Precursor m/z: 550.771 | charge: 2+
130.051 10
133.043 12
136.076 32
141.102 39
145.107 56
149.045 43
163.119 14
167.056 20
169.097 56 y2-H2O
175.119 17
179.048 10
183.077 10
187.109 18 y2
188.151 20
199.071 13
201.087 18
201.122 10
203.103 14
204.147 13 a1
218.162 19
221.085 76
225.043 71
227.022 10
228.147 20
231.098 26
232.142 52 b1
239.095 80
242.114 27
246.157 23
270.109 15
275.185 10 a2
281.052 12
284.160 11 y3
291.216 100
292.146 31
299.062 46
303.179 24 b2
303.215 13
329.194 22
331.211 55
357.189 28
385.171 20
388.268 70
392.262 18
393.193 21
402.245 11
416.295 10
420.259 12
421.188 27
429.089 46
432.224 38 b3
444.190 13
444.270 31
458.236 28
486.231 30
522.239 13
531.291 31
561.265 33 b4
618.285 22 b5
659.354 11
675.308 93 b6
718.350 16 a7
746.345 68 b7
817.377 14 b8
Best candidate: [iTRAQ4plex]-SAEEGGAAPAP, very high
Molecular formula: C43[13C]3H73N12[15N]O18
Calculated monoisotopic mass: 1099.5268 Da
Backbone bonds with an ion: 9 of 10
From protein: Protein unc-13 homolog A (UNC13A, Q9UPW8)
Species: Homo sapiens
Residues the ladder does not order: A10-P11

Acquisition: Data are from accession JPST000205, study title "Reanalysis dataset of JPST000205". Sample organism: Homo sapiens. Conditions of this sample: strain: HCT116; material: cells; health: colorectal cancer; itraq mix: metastatic clone (116, 117) vs non-metastatic parent clone (114, 115). Proteins were subjected to digestion with trypsin. Spectra were acquired on LTQ Orbitrap Velos.